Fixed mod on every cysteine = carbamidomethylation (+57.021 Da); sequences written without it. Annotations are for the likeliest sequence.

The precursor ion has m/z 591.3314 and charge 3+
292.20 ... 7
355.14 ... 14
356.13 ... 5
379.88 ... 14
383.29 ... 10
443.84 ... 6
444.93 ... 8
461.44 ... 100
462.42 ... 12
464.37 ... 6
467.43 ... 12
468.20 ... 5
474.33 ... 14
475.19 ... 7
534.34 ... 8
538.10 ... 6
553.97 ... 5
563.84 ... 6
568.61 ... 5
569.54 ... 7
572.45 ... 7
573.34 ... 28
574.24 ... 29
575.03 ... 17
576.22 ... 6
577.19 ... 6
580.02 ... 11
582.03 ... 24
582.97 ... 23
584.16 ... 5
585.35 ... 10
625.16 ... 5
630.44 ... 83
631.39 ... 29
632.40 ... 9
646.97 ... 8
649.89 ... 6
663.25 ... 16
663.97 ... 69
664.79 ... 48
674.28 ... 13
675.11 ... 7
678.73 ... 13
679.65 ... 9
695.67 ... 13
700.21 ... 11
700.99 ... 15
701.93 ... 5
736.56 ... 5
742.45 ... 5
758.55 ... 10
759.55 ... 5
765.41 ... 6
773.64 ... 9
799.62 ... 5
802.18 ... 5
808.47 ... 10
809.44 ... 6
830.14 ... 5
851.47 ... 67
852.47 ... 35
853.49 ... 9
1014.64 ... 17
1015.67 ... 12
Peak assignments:
379.88	y6^2
383.29	b3
461.44	y7^2
474.33	y3
573.34	y4
585.35	p-18^3
630.44	y5
631.39	y5 13C
646.97	y10^2
649.89	b11^2
695.67	y11^2
736.56	b6
758.55	y6
759.55	y6 13C
773.64	y12^2
799.62	b13^2
830.14	y13^2
851.47	b7
852.47	b7 13C
1014.64	b8
1015.67	b8 13C
Interpretation: IIRPQQDYKGVWLR
Est. probability: 0.99
Also possible: none
PTMs: none | Molecular formula: C82H130N24O20 | Calculated monoisotopic mass: 1770.9893 Da | Intensity explained: 49% | Cleavages seen: 11 of 13 | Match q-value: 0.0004 | Source protein: Citrate synthase (CHLRE_03g149100v5, A0A2K3DVJ7) | Protein positions: 447-460 | Taxon: Chlamydomonas reinhardtii | Residues the ladder does not order: W12-L13

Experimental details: Sample from Chlamydomonas reinhardtii. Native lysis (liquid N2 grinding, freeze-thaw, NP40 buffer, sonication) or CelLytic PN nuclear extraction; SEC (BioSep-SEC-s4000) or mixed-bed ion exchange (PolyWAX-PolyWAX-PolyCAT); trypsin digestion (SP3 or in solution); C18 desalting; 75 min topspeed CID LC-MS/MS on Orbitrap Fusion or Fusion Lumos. enzyme=trypsin. Fragments were measured at unit resolution, so match them within 0.5 m/z.